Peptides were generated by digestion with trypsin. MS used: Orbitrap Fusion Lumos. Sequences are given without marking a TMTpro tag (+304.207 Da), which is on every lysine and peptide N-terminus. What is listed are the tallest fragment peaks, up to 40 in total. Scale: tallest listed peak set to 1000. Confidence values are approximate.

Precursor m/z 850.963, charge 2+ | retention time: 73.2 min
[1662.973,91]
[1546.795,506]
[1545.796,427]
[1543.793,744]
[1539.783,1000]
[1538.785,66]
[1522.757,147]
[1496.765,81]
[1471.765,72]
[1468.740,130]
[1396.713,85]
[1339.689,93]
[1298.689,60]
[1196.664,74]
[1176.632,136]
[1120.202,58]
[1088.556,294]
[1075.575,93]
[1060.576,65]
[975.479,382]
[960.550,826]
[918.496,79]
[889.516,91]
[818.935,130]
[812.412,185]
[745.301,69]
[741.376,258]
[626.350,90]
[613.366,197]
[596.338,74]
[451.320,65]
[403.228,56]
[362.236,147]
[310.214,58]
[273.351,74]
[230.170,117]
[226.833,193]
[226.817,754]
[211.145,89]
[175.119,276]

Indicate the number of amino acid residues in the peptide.
Peptide length = 12 residues.

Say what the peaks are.
175.12 [y1 +R] | 403.23 [y3 +VE] | 613.37 [y5 +PI] | 889.52 [y7 +YL] | 960.55 [y8 +A] | 1075.58 [y9 +D] | 1176.63 [y10 +T] | 1339.69 [y11 +Y] | 362.24 [b1 +G] | 626.35 [b3 +YT] | 741.38 [b4 +D] | 812.41 [b5 +A] | 975.48 [b6 +Y] | 1088.56 [b7 +L] | 1298.69 [b9 +PI] | 596.34 [y5-NH3] | 310.21 [internal PIV]

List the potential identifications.
GYTDAYLPIVER - near certain

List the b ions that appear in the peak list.
b1, b3, b4, b5, b6, b7 and b9.

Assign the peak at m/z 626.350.
m/z 626.350 is identified as b3, representing the first 3 residues (GYT), charge 1+.